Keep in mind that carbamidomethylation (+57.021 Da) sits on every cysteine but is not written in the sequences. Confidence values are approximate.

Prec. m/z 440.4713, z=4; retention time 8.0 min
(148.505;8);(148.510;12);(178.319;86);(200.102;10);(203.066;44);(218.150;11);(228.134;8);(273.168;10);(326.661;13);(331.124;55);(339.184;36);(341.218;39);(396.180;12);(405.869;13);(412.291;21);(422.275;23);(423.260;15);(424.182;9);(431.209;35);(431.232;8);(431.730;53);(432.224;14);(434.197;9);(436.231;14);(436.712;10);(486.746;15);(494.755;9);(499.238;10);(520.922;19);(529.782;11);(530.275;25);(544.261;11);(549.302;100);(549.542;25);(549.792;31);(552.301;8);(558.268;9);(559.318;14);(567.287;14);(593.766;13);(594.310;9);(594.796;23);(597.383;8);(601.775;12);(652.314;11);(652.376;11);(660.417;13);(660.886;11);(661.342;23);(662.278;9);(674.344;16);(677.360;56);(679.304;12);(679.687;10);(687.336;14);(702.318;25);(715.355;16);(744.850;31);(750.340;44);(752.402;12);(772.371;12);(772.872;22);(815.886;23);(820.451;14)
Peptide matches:
1. AQDKVNDAAKENADAAK [90%]
Elemental formula: C71H119N23O29 | Calculated mass: 1757.8544 Da | Intensity explained: 11% | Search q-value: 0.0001 | Order not fixed by the main ion series: A1-Q2, D3-V5, A8-K10, E11-D14, A16-K17
Identified fragments: {"200.102": "b2+", "218.150": "y2+", "273.168": "z3+", "486.746": "z10++", "494.755": "y10++", "529.782": "c10++", "544.261": "z11++", "559.318": "c5+", "702.318": "z7+", "772.371": "z15++", "772.872": "z15++ 13C"}

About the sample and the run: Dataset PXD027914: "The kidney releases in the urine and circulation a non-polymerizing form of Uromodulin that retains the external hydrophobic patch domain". Recorded for this sample: organism: Homo sapiens; method: Orbitrap Fusion Lumos, trypsin digest, EThcD. Protease for the digest: trypsin. The peptide ions were fragmented by EThcD.